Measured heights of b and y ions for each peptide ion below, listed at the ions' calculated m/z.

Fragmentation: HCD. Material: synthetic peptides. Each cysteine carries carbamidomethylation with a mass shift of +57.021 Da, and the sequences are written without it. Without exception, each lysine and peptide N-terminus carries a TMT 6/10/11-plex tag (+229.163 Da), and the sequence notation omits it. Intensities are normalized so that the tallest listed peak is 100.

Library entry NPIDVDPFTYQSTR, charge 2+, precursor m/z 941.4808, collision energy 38
999.489 / 100 [y8]
344.213 / 62 [b1]
883.472 / 34 [b6]
669.377 / 26 [b4]
175.119 / 11 [y1]
441.266 / 7 [b2]
1213.585 / 7 [y10]
554.350 / 6 [b3]
1538.749 / 6 [y13]
768.445 / 5 [b5]
491.257 / 4 [y4]
1114.516 / 4 [y9]
276.167 / 3 [y2]
363.199 / 3 [y3]
654.321 / 3 [y5]
755.368 / 2 [y6]
1328.612 / 2 [y11]

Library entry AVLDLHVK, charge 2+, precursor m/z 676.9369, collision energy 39
376.276 / 100 [y1]
628.387 / 88 [b4]
301.207 / 47 [b1]
475.344 / 47 [y2]
725.487 / 46 [y4]
400.276 / 40 [b2]
741.471 / 39 [b5]
612.403 / 34 [y3]
878.530 / 32 [b6]
513.360 / 19 [b3]
840.514 / 16 [y5]
977.598 / 9 [b7]
953.598 / 7 [y6]
1052.667 / 7 [y7]

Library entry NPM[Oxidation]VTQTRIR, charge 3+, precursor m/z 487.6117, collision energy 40
344.213 / 100 [b1]
175.119 / 41 [y1]
337.209 / 13 [y5^2+]
774.458 / 9 [y6]
288.203 / 8 [y2]
437.267 / 8 [y7^2+]
588.301 / 8 [b3]
441.266 / 7 [b2]
387.733 / 6 [y6^2+]
545.352 / 5 [y4]
222.656 / 4 [y3^2+]
673.410 / 4 [y5]
273.180 / 3 [y4^2+]
873.526 / 3 [y7]
444.304 / 2 [y3]
559.311 / 2 [y9^2+]
687.370 / 2 [b4]

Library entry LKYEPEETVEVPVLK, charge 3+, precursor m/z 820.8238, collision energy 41
685.481 / 100 [y4]
489.360 / 66 [y2]
674.382 / 66 [b7^2+]
496.813 / 53 [b4^2+]
724.906 / 51 [b8^2+]
376.276 / 49 [y1]
609.860 / 38 [b6^2+]
992.618 / 26 [b4]
588.428 / 21 [y3]
838.961 / 16 [b10^2+]
700.512 / 13 [b2]
343.254 / 12 [b1]
774.440 / 12 [b9^2+]
432.291 / 10 [b3^2+]
784.549 / 10 [y5]
545.339 / 9 [b5^2+]
350.760 / 8 [b2^2+]
863.576 / 8 [b3]
913.592 / 6 [y6]
1347.756 / 6 [b7]
1218.714 / 5 [b6]
1448.804 / 3 [b8]
1547.872 / 2 [b9]
1676.915 / 2 [b10]
1012.660 / 1 [y7]

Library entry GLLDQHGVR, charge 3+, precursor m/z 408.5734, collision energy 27
628.387 / 100 [b4]
331.209 / 65 [y3]
468.268 / 45 [y4]
234.638 / 43 [y4^2+]
400.276 / 37 [b2]
756.445 / 28 [b5]
513.360 / 20 [b3]
298.667 / 14 [y5^2+]
175.119 / 10 [y1]
469.264 / 10 [y8^2+]
447.256 / 8 [b6^2+]
274.187 / 7 [y2]
596.326 / 7 [y5]
475.766 / 6 [b7^2+]
711.353 / 6 [y6]
356.180 / 5 [y6^2+]
287.192 / 3 [b1]
412.722 / 3 [y7^2+]

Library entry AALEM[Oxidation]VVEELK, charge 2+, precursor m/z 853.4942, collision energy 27
376.276 / 100 [y1]
489.360 / 68 [y2]
372.244 / 66 [b2]
301.207 / 64 [b1]
485.328 / 61 [b3]
614.371 / 52 [b4]
618.402 / 37 [y3]
846.513 / 37 [y5]
747.445 / 36 [y4]
761.406 / 16 [b5]
945.582 / 13 [y6]
959.543 / 9 [b7]
1088.586 / 8 [b8]
1092.617 / 8 [y7]
1217.629 / 7 [b9]
1221.660 / 5 [y8]
1330.713 / 4 [b10]
1334.744 / 3 [y9]
1405.781 / 1 [y10]

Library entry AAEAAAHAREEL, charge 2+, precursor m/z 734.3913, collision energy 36
714.398 / 100 [b6]
668.844 / 75 [b11^2+]
301.207 / 69 [b1]
501.287 / 56 [b3]
967.496 / 56 [y9]
539.801 / 54 [b9^2+]
1167.575 / 50 [y11]
643.361 / 47 [b5]
426.232 / 43 [b7^2+]
461.751 / 34 [b8^2+]
572.324 / 32 [b4]
372.244 / 31 [b2]
896.458 / 27 [y8]
604.323 / 26 [b10^2+]
1096.538 / 24 [y10]
754.384 / 23 [y6]
825.421 / 22 [y7]
851.457 / 20 [b7]
617.325 / 12 [y5]